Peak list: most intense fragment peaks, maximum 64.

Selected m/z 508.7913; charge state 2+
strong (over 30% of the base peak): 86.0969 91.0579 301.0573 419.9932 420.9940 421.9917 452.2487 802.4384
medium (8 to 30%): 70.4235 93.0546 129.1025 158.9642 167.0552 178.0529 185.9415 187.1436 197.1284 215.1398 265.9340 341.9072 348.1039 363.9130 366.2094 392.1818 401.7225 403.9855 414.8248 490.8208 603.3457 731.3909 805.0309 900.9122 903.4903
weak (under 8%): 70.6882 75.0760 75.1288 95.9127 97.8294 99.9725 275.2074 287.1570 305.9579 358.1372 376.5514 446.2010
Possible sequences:
#1 LTAQQEAKK - firm, 99%
PTMs: none
Molecular formula: C43H77N13O15
Theoretical neutral mass: 1015.5662 Da
Precursor error: +1.8 ppm
From protein: Ribonuclease Y (rny, A5FNQ7)
Residues: 183-191
Taxon: Flavobacterium johnsoniae
Stretches of unproven order: Q5-A7
Peaks accounted for: y_2 +KK (275.21); y_5 +QEA (603.35); y_6 +Q (731.39); y_6++ (366.21); y_7 +A (802.44); y_7++ (401.72); y_8 +T (903.49); y_8++ (452.25); b_2 +LT (215.14); y_1-H2O (129.10); b_2-H2O (197.13); a_2 (187.14); immonium L/I (86.10)

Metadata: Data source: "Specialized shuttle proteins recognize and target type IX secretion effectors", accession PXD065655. Derived from Flavobacterium johnsoniae. Recorded for this sample: strain: CJ1827 (streptomycin-resistant derivative of ATCC 17061); material: cell lysate; medium: Casitone Yeast Extract (CYE); extract: anti-GFP co-immunoprecipitation after DSSO cross-linking. Proteolytic enzyme: trypsin. MS instrument: Q Exactive Plus. Multiply charged fragments may be listed at their singly charged m/z, since the data were charge-deconvoluted.